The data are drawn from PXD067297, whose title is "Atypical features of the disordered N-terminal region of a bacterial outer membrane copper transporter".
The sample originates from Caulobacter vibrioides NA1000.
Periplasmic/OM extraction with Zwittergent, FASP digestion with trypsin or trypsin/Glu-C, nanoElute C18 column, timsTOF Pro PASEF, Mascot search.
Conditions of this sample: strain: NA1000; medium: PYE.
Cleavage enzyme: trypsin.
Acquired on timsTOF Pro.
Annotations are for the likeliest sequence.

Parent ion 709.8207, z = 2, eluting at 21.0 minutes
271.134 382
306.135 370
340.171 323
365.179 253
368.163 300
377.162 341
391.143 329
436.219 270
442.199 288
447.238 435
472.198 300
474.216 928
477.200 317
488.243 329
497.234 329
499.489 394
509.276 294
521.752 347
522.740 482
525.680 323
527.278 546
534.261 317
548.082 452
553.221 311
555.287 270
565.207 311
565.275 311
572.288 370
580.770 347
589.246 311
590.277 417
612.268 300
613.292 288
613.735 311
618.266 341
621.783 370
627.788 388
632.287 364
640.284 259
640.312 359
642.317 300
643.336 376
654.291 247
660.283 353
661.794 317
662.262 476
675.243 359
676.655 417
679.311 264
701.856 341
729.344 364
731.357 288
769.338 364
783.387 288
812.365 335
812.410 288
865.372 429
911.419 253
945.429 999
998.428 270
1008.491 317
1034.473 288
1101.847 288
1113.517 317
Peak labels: y3+ at 306.135; y4+ at 377.162; y5+ at 474.216; y6+ at 589.246; y11+ at 1034.473; b6+ at 442.199; b7+ at 555.287; b8+ at 642.317; b9+ at 729.344; b11+ at 945.429; b13+ at 1113.517; b5-NH3+ at 368.163; internal SSTD at 391.143
Best match: AGQGAGLSSTDPATGE
Posterior probability: 99%
Backbone bonds with an ion: 9 of 15; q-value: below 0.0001; Protein match: N-succinylglutamate 5-semialdehyde dehydrogenase 2 (astD2, Q9A7W2); Position in protein: 13-28; Peptide ends: one end was not made by the enzyme; Order taken from the database: A1-A5, T14-E16